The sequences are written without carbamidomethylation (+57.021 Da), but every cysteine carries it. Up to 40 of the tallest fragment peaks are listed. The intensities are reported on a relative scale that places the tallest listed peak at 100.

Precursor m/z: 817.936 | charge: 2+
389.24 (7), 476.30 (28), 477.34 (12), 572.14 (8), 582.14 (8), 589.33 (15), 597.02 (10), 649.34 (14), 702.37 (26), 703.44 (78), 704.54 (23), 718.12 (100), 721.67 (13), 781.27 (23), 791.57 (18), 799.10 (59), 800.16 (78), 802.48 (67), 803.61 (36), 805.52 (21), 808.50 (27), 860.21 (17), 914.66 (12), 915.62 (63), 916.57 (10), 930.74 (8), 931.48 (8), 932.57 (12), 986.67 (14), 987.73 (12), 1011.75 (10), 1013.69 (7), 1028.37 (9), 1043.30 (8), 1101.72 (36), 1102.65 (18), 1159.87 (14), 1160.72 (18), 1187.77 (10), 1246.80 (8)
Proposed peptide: SIFGEDALVNISIEK, 99%
Modifications: none
Calculated mass: 1633.8563 Da
Share of listed intensity explained: 59%
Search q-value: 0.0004
Order not fixed by the main ion series: S1-I2, F3-E5, I13-K15
Peak assignments:
718.12  y13++
703.44  y6
802.48  y7
915.62  y8
1101.72  y10
803.61  y7 13C
476.30  y4
702.37  b7-H2O
704.54  y6 13C
1102.65  y10 13C
589.33  y5
986.67  y9
649.34  b6
932.57  b9
477.34  y4 13C
916.57  y8 13C
1246.80  b12
389.24  y3

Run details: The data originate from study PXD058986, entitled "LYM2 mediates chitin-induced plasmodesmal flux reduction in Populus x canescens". The sample originates from Populus tremula x Populus alba. The proteins had been digested by trypsin. What were the spectra measured on? LTQ Orbitrap Velos. Fragment masses are of low resolution, good to about 0.5 m/z.